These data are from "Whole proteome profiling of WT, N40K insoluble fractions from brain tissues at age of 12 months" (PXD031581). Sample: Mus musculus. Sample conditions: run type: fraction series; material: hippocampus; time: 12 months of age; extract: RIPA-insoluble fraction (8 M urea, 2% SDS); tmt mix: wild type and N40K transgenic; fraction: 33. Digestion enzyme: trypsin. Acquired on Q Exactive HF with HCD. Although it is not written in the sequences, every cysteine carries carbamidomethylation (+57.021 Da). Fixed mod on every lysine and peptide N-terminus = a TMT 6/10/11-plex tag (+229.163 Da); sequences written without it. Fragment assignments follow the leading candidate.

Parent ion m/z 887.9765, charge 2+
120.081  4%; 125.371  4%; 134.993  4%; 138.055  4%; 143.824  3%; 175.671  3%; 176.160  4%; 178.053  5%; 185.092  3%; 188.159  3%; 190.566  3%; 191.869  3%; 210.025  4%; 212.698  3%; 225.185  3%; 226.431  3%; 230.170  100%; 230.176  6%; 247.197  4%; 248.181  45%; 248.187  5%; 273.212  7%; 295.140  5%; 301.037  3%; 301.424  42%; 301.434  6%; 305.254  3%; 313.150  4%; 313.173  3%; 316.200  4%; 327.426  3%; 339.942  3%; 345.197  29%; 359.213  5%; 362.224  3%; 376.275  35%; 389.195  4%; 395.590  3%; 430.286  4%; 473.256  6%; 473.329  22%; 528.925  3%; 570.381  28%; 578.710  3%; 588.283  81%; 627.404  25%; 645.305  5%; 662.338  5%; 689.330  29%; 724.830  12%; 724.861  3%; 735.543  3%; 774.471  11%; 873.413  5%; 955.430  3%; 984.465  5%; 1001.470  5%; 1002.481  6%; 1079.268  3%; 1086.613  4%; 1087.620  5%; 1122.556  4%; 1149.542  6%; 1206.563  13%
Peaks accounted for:
- immonium F, 120.081
- internal PS, 185.092
- tag ion, 230.170
- internal PSQ-H2O, 295.140
- internal PSQ, 313.150
- b1, 345.197
- y1, 376.275
- b2, 473.256
- y2, 473.329
- y3, 570.381
- b3, 588.283
- y4, 627.404
- b4, 689.330
- y5, 774.471
- b6, 873.413
- b7, 1001.470
- b7 isotope, 1002.481
- y8, 1086.613
- y8 isotope, 1087.620
Candidate sequences: {"DQDTPSQFGPPK": "secure, 99%"}
Mods: only the fixed ones; Share of listed intensity explained: 60%; Cleavages seen: 10 of 11; Protein's organism: Mus musculus; Observed mass: 1773.938 Da; Order not shown by the fragments: P5-S6